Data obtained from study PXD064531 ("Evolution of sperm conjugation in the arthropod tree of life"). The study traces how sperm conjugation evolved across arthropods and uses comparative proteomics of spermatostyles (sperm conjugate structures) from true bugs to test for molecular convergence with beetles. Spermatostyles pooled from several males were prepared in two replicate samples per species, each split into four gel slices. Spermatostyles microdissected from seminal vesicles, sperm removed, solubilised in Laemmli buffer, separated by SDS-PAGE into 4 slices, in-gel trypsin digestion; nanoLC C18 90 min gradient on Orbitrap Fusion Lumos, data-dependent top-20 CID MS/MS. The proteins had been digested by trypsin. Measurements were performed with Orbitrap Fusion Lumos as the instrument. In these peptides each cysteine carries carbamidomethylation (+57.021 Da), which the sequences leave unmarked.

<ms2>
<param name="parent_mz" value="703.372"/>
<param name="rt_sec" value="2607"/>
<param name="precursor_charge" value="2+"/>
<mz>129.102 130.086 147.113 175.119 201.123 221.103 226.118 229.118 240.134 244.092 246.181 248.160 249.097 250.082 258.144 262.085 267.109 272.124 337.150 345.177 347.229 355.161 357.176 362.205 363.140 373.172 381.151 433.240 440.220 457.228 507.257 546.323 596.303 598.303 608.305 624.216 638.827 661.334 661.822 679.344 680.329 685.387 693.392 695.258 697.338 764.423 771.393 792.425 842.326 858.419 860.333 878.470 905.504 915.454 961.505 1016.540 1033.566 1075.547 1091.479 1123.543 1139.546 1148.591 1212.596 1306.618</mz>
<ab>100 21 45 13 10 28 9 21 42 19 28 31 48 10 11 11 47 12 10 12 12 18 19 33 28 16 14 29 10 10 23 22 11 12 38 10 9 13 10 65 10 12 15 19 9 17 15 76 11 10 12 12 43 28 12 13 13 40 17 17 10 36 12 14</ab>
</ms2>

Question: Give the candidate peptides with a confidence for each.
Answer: EKDQLIATCTVK - 0.99

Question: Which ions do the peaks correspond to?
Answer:
y1-H2O 129.102
y1-NH3 130.086
y1 147.113
b2-H2O 240.134
y2 246.181
b2 258.144
a3 345.177
y3 347.229
b3-H2O 355.161
DQL internal 357.176
b3 373.172
y4 507.257
b5-H2O 596.303
y5 608.305
y6-H2O 661.334
y6 679.344
y7 792.425
y8 905.504
y9-NH3 1016.540
y9 1033.566
y10 1148.591
Probable co-eluting peptide: EHNM[Oxidation]NAFLANTK/2 at m/z 703.33, with y2 248.160, b2 267.109, y3 362.205, b3 381.151, y4 433.240, y5 546.323, y6 693.392, y7 764.423, b7 860.333, y8 878.470, y10 1139.546